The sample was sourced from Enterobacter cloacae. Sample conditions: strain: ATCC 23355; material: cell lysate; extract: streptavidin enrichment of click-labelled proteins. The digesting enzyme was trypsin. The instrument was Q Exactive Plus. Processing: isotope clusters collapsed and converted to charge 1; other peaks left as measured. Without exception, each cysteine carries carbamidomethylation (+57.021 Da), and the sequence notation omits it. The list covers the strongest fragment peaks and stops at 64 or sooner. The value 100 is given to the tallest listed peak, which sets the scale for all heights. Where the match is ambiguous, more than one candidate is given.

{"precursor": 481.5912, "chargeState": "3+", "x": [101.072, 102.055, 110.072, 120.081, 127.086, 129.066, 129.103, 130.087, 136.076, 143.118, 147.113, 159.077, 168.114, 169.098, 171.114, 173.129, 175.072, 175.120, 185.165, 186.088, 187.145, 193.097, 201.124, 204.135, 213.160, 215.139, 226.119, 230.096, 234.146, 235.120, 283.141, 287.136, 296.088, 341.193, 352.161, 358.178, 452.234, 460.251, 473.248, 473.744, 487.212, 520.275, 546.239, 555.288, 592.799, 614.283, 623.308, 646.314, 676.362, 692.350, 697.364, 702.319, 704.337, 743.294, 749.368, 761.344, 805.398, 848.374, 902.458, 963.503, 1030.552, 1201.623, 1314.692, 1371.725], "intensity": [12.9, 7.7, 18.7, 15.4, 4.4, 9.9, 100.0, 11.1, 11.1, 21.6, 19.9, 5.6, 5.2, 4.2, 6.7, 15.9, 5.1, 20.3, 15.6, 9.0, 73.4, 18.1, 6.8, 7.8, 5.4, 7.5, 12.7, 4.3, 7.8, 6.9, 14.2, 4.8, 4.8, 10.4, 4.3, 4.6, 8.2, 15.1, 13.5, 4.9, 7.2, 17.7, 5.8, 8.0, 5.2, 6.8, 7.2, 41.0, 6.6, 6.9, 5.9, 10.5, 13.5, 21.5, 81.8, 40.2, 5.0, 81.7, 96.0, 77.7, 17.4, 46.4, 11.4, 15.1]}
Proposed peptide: AGIGNKPEGVSAQSK
P(correct): 99%
Formula: C60H103N19O22 | Theoretical neutral mass: 1441.7525 Da | Source protein: Type 1 fimbrin D-mannose specific adhesin FimH (fimH, A0A7H8UJT2) | Residues: 222-236 | Species: Enterobacter cloacae | Neutral mass: 1441.752 Da | Order not fixed by the main ion series: G4-N5, G9-V10, S11-Q13
Marked peaks:
101.072  a_2
102.055  immonium E
129.066  b_2
129.103  y_1-H2O
130.087  y_1-NH3
147.113  y_1
234.146  y_2
287.136  internal SAQ
520.275  y_5
592.799  y_12-NH3^2+
676.362  y_7
805.398  y_8
902.458  y_9
1030.552  y_10
1201.623  y_12
1314.692  y_13
1371.725  y_14